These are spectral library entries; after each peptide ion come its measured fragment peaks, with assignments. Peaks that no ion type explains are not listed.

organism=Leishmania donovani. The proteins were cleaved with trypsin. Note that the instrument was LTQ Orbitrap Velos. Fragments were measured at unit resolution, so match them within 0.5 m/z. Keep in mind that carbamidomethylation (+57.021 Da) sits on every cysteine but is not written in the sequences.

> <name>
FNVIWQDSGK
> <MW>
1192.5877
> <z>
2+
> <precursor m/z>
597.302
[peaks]
833.39 ... 999 = y7+
720.32 ... 975 = y6+
262.12 ... 797 = b2+
361.14 ... 727 = b3+
534.26 ... 464 = y5+
932.52 ... 431 = y8+
456.38 ... 189 = b4-H2O+
474.35 ... 130 = b4+
245.08 ... 125 = b2-NH3+
788.35 ... 104 = b6+
291.18 ... 100 = y3+
660.40 ... 97 = b5+
406.28 ... 92 = y4+
417.31 ... 88 = y7++
760.41 ... 87 = a6+
1046.62 ... 78 = y9+
388.17 ... 64 = y4-H2O+
632.37 ... 58 = a5+
343.21 ... 56 = b3-H2O+
Probability: 99%

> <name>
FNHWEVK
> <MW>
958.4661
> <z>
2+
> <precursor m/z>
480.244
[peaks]
246.14 ... 999 = y2+
714.31 ... 884 = b5+
698.37 ... 824 = y5+
561.30 ... 353 = y4+
375.29 ... 315 = y3+
812.48 ... 277 = y6+
245.14 ... 265 = b2-NH3+
697.22 ... 259 = b5-NH3+
399.26 ... 213 = b3+
544.24 ... 179 = y4-NH3+
147.07 ... 160 = y1+
262.05 ... 159 = b2+
Probability: 99%

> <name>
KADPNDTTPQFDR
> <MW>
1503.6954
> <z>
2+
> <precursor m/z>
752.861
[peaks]
1190.59 ... 999 = y10+
864.61 ... 594 = y7+
662.34 ... 259 = y5+
508.32 ... 177 = b5-H2O+
315.12 ... 153 = b3+
641.29 ... 144 = b6+
979.50 ... 119 = y8+
1330.74 ... 91 = b12+
843.56 ... 67 = b8+
623.36 ... 62 = b6-H2O+
297.07 ... 60 = b3-H2O+
1376.54 ... 50 = y12+
290.20 ... 49 = y2+
Probability: 99%

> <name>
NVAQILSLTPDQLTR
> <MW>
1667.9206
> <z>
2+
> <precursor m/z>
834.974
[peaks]
729.35 ... 999 = y6+
1030.51 ... 464 = y9+
708.39 ... 395 = b7-H2O+
922.49 ... 313 = b9-H2O+
940.51 ... 308 = b9+
517.32 ... 271 = y4+
943.58 ... 248 = y8+
639.41 ... 242 = b6+
1143.62 ... 227 = y10+
622.37 ... 151 = b6-NH3+
1012.53 ... 141 = y9-H2O+
726.38 ... 110 = b7+
509.27 ... 93 = b5-NH3+
1125.61 ... 77 = y10-H2O+
526.26 ... 75 = b5+
926.49 ... 74 = y8-NH3+
615.34 ... 73 = y5-NH3+
499.19 ... 55 = y4-H2O+
396.19 ... 52 = b4-NH3+
611.32 ... 50 = a6+
1494.71 ... 43 = b14+
1477.69 ... 40 = b14-NH3+
1238.65 ... 36 = y11-H2O+
Probability: 98%